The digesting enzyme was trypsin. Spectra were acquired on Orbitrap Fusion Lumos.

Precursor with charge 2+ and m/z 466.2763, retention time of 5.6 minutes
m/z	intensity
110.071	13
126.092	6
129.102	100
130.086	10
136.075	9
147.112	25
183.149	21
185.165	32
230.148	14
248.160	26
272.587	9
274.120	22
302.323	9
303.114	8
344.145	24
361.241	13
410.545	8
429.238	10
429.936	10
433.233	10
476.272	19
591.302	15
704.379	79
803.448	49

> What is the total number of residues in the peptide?
Peptide length = 8 residues.

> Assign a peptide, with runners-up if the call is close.
KVLDDLTK
Match probability: 0.99

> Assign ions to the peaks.
147.11 -> y1, 248.16 -> y2, 361.24 -> y3, 476.27 -> y4, 591.30 -> y5, 704.38 -> y6, 803.45 -> y7, 129.10 -> y1-H2O, 130.09 -> y1-NH3, 230.15 -> y2-H2O, 344.15 -> internal LDD

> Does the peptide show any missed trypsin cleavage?
1 (after K1).